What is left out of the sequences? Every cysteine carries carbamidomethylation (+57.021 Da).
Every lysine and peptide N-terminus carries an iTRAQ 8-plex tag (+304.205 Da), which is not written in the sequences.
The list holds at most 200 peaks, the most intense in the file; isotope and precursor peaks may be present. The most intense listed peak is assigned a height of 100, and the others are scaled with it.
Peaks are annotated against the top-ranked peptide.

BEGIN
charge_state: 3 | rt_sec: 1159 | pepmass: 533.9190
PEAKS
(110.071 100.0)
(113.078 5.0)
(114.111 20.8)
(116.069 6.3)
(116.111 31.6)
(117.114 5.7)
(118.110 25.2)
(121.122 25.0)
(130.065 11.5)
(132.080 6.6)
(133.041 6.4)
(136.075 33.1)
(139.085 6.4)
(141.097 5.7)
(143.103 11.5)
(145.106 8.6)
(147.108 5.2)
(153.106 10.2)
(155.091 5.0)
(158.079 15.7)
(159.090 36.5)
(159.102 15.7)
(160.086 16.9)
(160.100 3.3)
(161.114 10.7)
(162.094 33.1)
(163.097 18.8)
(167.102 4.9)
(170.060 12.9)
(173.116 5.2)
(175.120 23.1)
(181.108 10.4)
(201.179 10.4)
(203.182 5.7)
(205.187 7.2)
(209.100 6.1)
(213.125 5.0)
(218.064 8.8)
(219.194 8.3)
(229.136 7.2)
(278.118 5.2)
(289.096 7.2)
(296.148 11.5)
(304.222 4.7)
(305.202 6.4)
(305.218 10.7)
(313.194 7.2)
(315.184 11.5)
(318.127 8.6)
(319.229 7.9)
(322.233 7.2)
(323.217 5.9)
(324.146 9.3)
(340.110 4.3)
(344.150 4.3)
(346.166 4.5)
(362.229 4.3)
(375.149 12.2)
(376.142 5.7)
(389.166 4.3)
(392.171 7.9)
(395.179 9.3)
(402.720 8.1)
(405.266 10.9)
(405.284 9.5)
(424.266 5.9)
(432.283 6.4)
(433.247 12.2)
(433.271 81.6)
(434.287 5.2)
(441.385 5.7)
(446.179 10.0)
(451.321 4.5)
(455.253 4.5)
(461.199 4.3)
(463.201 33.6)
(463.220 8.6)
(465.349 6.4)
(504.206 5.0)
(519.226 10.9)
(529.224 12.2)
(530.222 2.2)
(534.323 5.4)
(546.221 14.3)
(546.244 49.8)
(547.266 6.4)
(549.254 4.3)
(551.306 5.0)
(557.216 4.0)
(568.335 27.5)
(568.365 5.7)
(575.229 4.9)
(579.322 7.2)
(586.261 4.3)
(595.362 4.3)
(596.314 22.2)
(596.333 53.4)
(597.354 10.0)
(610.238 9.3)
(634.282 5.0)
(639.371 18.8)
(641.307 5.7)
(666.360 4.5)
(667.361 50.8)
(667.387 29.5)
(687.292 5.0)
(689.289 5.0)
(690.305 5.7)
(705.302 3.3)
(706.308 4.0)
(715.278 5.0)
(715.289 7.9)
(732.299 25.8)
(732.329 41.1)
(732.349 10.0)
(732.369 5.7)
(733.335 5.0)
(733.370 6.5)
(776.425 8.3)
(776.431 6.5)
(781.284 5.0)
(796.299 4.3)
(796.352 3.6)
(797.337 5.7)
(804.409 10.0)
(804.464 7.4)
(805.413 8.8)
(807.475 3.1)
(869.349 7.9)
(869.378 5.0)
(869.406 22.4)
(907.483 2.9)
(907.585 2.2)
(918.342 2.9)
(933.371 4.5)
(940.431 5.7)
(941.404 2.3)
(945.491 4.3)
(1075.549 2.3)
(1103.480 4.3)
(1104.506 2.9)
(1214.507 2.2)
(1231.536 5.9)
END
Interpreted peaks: 175.120: y1 +R, 392.171: y3 +GC, 463.201: y4 +A, 610.238: y5 +M[+15.9949], 933.371: y7 +HW, 433.271: b1 +Q, 596.333: b2 +Y, 667.361: b3 +A, 402.720: b4(2+) +H, 318.127: y2-17, 375.149: y3-17, 446.179: y4-17, 546.244: y5-64, 869.378: y7-64, 1103.480: y9-64, 405.284: a1, 568.335: a2, 639.371: a3, 289.096: AGC internal, 395.179: AHW internal, 110.071: imm H, 133.041: imm C(cam), 136.075: imm Y, 159.090: imm W, 114.111: reporter, 116.111: reporter, 117.114: reporter, 118.110: reporter, 121.122: reporter
Top hit: QYAHWM[+15.9949]AGCR, 99%
Modifications: oxidation on M6
Molecular formula: C62[13C]7H102N21[15N]O18S2
Monoisotopic mass: 1598.7389 Da
Cleavages seen: 8 of 9
Residues whose order the peaks leave open: G8-C9

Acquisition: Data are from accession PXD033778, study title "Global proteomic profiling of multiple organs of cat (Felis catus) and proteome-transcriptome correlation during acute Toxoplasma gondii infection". The sample was taken from Felis catus. The sample: time: 7 days post-infection. Enzyme: trypsin. Mass spectrometer used: TripleTOF 5600.